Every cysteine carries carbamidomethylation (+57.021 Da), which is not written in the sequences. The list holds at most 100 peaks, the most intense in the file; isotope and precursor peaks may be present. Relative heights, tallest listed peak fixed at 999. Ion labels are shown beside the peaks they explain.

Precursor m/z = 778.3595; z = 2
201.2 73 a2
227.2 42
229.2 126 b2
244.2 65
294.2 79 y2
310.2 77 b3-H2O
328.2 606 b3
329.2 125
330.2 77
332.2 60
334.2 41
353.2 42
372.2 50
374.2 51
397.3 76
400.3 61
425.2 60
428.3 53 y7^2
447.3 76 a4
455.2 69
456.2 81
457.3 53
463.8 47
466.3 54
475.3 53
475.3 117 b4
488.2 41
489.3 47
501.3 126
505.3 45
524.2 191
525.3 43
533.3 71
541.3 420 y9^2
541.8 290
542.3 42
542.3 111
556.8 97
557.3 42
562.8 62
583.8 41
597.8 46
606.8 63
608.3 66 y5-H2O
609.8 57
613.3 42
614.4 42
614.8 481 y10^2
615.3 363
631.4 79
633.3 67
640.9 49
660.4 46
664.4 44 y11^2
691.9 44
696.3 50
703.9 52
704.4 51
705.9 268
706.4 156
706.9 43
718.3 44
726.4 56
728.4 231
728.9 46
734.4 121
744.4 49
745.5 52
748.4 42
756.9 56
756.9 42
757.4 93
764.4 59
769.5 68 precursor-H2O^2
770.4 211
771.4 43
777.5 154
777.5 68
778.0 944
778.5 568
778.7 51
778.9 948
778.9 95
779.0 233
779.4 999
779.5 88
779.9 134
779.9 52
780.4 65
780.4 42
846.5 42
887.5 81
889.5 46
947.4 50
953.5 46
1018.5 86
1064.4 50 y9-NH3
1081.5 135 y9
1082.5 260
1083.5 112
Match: DLVFPEDNNFAM[Oxidation]K
Conf.: probable
Monoisotopic mass: 1554.7024 Da; Error: +1.3 ppm; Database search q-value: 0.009; Protein match: Regulator of V-ATPase in vacuolar membrane protein 2 (RAV2, Q03956); Position in protein: 174-186; Organism: Saccharomyces cerevisiae; Observed mass: 1554.704 Da

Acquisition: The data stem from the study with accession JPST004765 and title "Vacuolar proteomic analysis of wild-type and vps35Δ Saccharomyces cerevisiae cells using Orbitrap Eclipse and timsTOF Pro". The sample material stems from Saccharomyces cerevisiae. Peptides were produced with trypsin as the protease. Fragment masses are of low resolution, good to about 0.5 m/z.